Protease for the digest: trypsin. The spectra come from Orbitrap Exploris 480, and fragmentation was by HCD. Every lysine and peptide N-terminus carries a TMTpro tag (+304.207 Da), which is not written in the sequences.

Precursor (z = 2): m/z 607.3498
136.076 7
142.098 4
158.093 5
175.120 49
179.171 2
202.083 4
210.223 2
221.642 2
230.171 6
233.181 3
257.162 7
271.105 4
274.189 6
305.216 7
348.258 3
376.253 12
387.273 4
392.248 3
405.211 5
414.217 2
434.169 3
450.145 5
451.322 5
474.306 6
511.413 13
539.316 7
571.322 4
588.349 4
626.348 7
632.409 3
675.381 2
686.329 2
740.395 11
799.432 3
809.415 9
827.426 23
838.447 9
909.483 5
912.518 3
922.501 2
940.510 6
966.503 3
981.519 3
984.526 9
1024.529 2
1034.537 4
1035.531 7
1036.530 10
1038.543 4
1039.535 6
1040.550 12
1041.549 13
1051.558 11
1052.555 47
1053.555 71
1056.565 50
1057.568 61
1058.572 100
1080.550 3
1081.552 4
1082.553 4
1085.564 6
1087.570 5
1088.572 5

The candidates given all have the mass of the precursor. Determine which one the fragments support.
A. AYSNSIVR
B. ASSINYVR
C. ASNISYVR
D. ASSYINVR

Option A. The number of matched b and y ions is 13 for A, 5 for B, 5 for C and 5 for D.

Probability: 0.99
Peak assignments: immonium Y at 136.076 | y1-NH3 at 158.093 | y1 at 175.120 | y2-NH3 at 257.162 | y2 at 274.189 | intact tag at 305.216 | a1 at 348.258 | b1 at 376.253 | y3 at 387.273 | y4 at 474.306 | b2 at 539.316 | y5-NH3 at 571.322 | y5 at 588.349 | b3 at 626.348 | y6 at 675.381 | b4 at 740.395 | a5 at 799.432 | b5-H2O at 809.415 | b5 at 827.426 | y7 at 838.447 | a6 at 912.518 | b6-H2O at 922.501 | b6 at 940.510